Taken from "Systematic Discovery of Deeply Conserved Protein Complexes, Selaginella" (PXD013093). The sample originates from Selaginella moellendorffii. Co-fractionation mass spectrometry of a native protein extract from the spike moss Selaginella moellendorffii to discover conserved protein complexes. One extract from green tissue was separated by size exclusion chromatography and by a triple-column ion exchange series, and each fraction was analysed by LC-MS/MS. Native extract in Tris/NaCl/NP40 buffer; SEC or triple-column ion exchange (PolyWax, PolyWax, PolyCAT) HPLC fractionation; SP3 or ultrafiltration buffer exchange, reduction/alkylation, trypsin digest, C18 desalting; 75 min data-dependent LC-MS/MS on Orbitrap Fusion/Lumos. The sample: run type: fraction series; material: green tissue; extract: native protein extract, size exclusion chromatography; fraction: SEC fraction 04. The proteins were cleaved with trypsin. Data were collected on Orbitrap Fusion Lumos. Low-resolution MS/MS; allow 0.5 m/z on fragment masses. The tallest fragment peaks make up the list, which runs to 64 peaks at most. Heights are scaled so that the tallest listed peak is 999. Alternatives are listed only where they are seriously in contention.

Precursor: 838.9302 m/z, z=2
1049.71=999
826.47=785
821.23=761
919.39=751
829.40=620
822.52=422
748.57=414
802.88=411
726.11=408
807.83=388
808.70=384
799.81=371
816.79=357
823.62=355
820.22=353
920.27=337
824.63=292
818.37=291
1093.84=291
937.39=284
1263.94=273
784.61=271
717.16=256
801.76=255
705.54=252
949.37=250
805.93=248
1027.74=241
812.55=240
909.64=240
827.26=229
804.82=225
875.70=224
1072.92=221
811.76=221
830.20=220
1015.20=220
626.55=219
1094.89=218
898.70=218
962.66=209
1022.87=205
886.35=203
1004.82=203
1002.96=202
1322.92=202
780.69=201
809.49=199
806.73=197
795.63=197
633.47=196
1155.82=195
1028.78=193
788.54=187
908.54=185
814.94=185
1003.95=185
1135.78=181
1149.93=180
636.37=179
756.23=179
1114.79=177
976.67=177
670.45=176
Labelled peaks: 633.47 = y6, 748.57 = y7, 962.66 = y9, 1049.71 = y10, 1322.92 = y12, 726.11 = y13^2, 816.79 = b7, 1027.74 = b9-17, 1028.78 = b9-17 M+1
Peptide call: LIQSWSTLDDSVANK
Assignment confidence: near certain
PTMs: none; Chemical formula: C73H117N19O26; Error: +2.5 ppm; Bonds covered: 7 of 14; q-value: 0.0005; From protein: 6-phosphogluconolactonase (SELMODRAFT_132594, D8T5U3); Protein positions: 234-248; Organism: Selaginella moellendorffii